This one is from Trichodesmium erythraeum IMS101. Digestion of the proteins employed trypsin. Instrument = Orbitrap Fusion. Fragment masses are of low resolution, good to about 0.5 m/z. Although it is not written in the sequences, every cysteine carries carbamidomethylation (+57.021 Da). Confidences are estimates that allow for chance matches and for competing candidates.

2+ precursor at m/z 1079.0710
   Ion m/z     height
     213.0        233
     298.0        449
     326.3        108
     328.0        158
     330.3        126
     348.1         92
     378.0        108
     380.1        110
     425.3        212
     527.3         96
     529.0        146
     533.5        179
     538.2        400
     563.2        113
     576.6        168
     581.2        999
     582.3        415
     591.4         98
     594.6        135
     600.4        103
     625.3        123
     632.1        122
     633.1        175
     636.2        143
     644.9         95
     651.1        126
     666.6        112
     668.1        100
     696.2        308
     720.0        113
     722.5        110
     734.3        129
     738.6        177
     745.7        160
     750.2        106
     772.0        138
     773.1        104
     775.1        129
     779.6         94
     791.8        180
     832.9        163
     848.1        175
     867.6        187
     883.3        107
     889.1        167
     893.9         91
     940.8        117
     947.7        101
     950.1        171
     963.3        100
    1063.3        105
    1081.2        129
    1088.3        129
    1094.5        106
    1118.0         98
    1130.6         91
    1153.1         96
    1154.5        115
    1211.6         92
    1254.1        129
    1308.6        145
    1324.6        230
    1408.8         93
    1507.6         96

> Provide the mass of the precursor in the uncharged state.
First m/z − 1.00728, then × 2: 2156.127 Da.

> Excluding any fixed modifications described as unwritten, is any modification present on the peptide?
Reportable modification: yes; cyclisation to pyroglutamate on the N-terminus.

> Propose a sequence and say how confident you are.
[-17.0265]-QTIPDIVVITDVALDPYSSK
P(correct): 0.99

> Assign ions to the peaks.
213.0 b2, 298.0 a3, 538.2 b5, 563.2 y5-H2O, 581.2 y5, 582.3 y5 13C, 651.1 b6, 696.2 y6, 750.2 b7, 1094.5 y10, 1308.6 y12

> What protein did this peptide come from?
Delta-aminolevulinic acid dehydratase (Tery_4608, Q10VZ2), residues 117 to 136.

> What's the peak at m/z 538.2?
m/z 538.2 is due to b5, that is, the first 5 residues (QTIPD), charge 1+.

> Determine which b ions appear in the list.
b2, b5, b6 and b7.

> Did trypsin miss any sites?
None.